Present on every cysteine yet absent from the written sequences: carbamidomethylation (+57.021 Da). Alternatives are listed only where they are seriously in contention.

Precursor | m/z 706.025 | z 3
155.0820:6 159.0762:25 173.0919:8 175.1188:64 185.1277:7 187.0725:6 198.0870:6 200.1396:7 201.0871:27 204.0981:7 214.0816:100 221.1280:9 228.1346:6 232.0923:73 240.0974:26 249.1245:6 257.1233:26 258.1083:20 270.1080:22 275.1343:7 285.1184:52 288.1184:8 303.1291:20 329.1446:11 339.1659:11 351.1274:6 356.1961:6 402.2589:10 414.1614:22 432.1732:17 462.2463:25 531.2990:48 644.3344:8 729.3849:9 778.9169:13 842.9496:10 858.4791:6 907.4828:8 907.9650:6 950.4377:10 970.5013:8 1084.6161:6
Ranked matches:
1) SGSAEQVQQTIEVLDEARR [0.99]
Mods: none
Molecular formula: C86H146N28O34
Explained intensity: 85%
Bonds covered: 9 of 18
Neutral mass: 2115.053 Da
Peak annotations: int. SA = 159.0762, int. AE-CO = 173.0919, y1 = 175.1188, int. QV-CO = 200.1396, int. AE = 201.0871, a3 = 204.0981, b3-H2O = 214.0816, int. QV = 228.1346, b3 = 232.0923, int. EQ-H2O = 240.0974, int. QQ = 257.1233, int. EQ = 258.1083, int. SAE-H2O = 270.1080, a4 = 275.1343, b4-H2O = 285.1184, int. SAE = 288.1184, b4 = 303.1291, int. AEQ = 329.1446, y3 = 402.2589, b5-H2O = 414.1614, b5 = 432.1732, y4 = 531.2990, y12++ = 729.3849, y13++ = 778.9169, y14++ = 842.9496, y7 = 858.4791, y15++ = 907.4828, y8-NH3 = 970.5013

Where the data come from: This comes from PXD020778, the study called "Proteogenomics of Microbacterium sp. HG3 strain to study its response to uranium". Taxonomy: Microbacterium sp. Sample details: strain: HG3. Digestion was done with trypsin. Instrument = Q Exactive HF.